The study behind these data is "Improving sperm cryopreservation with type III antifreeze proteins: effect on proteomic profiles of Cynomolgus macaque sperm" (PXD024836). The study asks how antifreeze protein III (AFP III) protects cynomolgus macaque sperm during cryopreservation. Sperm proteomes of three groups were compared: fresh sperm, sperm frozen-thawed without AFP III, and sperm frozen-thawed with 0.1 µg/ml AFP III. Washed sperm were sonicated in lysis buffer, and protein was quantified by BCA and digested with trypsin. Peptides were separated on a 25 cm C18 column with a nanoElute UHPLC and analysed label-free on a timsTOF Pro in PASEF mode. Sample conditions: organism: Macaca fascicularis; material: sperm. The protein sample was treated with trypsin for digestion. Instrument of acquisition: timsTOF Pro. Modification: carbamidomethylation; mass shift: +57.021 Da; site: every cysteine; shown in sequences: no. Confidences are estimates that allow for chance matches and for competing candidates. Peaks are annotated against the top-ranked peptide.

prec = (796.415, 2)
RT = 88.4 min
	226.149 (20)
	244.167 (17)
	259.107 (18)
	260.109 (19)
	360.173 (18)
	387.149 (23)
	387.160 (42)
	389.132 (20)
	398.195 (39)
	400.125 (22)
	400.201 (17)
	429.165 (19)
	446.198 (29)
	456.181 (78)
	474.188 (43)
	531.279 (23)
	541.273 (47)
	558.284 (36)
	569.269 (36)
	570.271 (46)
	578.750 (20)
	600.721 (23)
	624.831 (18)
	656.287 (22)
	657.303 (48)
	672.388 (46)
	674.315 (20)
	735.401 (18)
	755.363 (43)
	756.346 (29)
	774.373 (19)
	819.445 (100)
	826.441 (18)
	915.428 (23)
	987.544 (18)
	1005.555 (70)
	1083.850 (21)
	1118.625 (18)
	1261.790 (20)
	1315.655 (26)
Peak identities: 244.167 y2, 259.107 b2, 387.160 b3, 446.198 a4, 456.181 b4-H2O, 474.188 b4, 569.269 b5-H2O, 656.287 b6-H2O, 672.388 y6, 674.315 b6, 755.363 b7-H2O, 756.346 b7-NH3, 819.445 y7, 987.544 y9-H2O, 1005.555 y9, 1118.625 y10
Shortlist: {"[-18.0106]-EFQSLSVFIDSIPK": 0.75}
Measured neutral mass: 1590.815 Da